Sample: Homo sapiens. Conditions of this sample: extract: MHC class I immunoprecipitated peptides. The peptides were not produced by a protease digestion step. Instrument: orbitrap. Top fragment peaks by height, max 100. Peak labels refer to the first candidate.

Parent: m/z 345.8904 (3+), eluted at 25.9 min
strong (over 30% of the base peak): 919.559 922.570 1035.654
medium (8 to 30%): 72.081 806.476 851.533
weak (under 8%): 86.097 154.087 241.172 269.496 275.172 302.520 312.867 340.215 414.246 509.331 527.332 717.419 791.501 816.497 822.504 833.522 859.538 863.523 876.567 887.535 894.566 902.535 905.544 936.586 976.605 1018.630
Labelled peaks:
72.081 → V immonium
86.097 → L/I immonium
312.867 → y8+++
340.215 → p-NH3+++
509.331 → b4+
527.332 → y5+
816.497 → b7-NH3+
822.504 → y7-NH3+
833.522 → b7+
887.535 → b8-NH3+
919.559 → y8-NH3+
936.586 → y8+
1035.654 → p+
Match: VPRRPARAL
Assignment confidence: good, 90%
Modifications: none; Elemental formula: C45H82N18O10; Bond coverage: 3 of 8; Protein's organism: Homo sapiens; Residues the ladder does not order: P2-R4, P5-R7, A8-L9